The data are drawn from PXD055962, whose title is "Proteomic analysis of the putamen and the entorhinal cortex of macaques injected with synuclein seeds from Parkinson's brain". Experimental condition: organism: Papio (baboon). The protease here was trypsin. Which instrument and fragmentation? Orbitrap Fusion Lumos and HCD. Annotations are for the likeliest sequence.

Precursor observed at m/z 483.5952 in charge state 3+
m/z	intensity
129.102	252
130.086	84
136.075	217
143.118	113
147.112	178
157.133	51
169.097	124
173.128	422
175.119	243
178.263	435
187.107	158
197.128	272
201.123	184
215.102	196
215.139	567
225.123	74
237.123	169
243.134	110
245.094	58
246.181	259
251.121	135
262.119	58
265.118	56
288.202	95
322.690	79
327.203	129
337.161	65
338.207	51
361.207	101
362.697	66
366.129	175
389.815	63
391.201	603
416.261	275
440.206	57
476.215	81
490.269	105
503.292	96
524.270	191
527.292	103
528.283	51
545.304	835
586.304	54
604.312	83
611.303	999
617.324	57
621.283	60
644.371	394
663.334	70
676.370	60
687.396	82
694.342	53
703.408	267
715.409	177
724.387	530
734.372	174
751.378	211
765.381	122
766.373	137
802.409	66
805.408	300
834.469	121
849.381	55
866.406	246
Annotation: immonium Y = 136.075, y1 = 175.119, y2 = 288.202, y5^2 = 322.690, y3 = 416.261, y4-H2O = 527.292, y4 = 545.304, y5 = 644.371, b5 = 663.334, y6 = 715.409, b6 = 734.372, b7 = 805.408
Top hit: LKEYEAAVEQLR (prob. 99%)
PTMs: none; Elemental formula: C64H105N17O21; Calculated monoisotopic mass: 1447.7671 Da; Bond coverage: 7 of 11; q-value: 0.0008; Stretches of unproven order: L1-E5
Probably mixed in: VDFNVPM(+15.99)K, charge 2, m/z 483.24; its peaks: y1 = 147.112, b2 = 215.102, y3 = 391.201, b4 = 476.215, y4 = 490.269, y5 = 604.312, y6 = 751.378, y7 = 866.406